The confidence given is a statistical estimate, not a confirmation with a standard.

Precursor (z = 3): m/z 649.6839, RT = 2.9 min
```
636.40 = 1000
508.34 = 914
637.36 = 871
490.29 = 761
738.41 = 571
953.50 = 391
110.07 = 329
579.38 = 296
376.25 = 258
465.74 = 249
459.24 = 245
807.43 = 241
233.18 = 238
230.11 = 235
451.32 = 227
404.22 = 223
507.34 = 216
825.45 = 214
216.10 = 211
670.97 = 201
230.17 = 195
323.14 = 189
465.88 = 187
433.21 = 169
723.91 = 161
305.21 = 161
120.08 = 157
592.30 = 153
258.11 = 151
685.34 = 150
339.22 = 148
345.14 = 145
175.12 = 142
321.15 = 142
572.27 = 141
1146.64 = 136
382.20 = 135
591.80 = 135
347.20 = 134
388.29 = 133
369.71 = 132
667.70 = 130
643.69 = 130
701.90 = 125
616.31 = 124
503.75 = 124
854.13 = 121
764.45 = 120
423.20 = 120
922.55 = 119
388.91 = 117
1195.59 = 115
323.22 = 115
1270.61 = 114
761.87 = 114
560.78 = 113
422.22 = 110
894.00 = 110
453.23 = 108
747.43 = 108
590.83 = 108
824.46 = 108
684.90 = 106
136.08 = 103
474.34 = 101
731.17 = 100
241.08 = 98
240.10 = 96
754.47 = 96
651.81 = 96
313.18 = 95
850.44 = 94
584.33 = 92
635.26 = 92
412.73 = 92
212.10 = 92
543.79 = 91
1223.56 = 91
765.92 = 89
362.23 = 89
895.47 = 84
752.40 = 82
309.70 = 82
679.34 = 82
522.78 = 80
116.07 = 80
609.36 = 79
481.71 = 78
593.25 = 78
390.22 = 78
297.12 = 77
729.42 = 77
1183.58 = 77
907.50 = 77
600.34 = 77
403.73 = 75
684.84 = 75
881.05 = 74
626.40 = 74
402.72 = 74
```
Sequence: [TMTpro]-ANFTSQETQGAGK[TMTpro]
Conf.: 99%
Modified residues: a TMTpro tag on the N-terminus and a TMTpro tag on K13
Cleavages seen: 11 of 12
Source protein: Breast carcinoma-amplified sequence 1 (BCAS1, O75363)
Protein's organism: Homo sapiens
Order not shown by the fragments: E7-T8
Fragment ions: y1 at 451.32, y2 at 508.34, y3 at 579.38, y4 at 636.40, y5 at 764.45, b1 at 376.25, b2 at 490.29, b3 at 637.36, b4 at 738.41, b5 at 825.45, b6 at 953.50, b8 at 1183.58, y5-NH3 at 747.43, b5-H2O at 807.43, a3 at 609.36, int. SQE at 345.14, imm. F at 120.08, intact tag at 305.21

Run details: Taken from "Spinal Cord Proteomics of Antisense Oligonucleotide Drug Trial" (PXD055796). Sample from Homo sapiens. Sample details: run type: fraction series; material: spinal cord tissue; extract: high-pH reversed-phase peptide fraction; fraction: 86. The sample was digested using trypsin. Fragmentation: HCD; instrument: Orbitrap Astral.